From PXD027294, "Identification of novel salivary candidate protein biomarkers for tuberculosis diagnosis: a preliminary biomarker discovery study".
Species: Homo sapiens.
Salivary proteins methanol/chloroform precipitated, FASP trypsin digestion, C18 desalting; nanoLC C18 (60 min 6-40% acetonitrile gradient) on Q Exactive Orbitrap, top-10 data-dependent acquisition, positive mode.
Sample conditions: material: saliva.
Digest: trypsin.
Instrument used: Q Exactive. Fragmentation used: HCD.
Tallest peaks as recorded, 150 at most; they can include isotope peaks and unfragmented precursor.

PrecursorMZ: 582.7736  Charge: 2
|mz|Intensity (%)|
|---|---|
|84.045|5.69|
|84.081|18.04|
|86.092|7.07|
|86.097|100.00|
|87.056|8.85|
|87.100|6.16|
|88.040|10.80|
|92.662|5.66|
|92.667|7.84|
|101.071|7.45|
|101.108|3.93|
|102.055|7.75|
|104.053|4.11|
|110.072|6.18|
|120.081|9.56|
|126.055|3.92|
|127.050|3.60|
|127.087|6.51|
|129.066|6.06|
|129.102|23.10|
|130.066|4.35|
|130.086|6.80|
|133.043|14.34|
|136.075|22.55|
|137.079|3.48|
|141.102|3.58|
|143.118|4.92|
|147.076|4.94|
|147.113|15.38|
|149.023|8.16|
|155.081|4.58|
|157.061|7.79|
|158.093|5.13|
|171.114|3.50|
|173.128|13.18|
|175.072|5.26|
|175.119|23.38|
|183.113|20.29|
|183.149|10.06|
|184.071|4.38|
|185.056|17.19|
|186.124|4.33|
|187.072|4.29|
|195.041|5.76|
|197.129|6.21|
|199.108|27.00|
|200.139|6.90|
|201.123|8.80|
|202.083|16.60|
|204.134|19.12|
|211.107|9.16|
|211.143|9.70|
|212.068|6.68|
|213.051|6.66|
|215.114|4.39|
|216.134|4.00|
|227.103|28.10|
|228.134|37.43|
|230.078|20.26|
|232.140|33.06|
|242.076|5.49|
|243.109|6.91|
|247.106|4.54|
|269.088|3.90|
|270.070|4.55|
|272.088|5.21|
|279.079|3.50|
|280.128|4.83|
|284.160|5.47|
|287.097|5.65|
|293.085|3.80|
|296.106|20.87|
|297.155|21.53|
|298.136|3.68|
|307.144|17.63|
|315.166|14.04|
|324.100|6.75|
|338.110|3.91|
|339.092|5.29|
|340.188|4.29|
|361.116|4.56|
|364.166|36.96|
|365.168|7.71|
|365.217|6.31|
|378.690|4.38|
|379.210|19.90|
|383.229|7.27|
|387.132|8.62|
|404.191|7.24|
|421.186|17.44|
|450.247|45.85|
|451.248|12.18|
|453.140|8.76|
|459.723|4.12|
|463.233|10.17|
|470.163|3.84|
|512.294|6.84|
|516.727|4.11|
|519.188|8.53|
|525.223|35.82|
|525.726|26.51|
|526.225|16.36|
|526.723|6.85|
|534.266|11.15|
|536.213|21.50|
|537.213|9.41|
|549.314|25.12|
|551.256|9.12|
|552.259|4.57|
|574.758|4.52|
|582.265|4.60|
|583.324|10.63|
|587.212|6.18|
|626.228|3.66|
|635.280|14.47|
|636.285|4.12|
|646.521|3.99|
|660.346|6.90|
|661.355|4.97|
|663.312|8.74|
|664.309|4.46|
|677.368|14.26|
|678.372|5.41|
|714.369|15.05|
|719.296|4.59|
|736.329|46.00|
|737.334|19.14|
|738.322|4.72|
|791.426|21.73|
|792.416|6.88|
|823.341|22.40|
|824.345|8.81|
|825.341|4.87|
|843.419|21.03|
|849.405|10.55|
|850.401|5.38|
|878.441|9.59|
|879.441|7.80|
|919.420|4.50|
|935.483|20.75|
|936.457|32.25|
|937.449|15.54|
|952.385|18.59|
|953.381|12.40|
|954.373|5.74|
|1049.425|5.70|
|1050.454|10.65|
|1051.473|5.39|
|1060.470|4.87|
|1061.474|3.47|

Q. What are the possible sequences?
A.
1) DNGSNQVAFGR (secure)

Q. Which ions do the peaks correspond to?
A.
84.05 immonium Q-NH3
87.06 immonium N
88.04 a1
101.07 immonium Q
120.08 immonium F
158.09 y1-NH3
175.12 y1
202.08 a2
212.07 b2-H2O
213.05 b2-NH3
215.11 y2-NH3
230.08 b2
232.14 y2
269.09 b3-H2O
270.07 b3-NH3
287.10 b3
379.21 y3
450.25 y4
451.25 y4 iso1
459.72 y9-NH3^2+
470.16 b5-H2O
549.31 y5
660.35 y6-NH3
661.36 y6-NH3 iso1
677.37 y6
678.37 y6 iso1
791.43 y7
878.44 y8
879.44 y8 iso1
935.48 y9

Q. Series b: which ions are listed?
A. b2 and b3.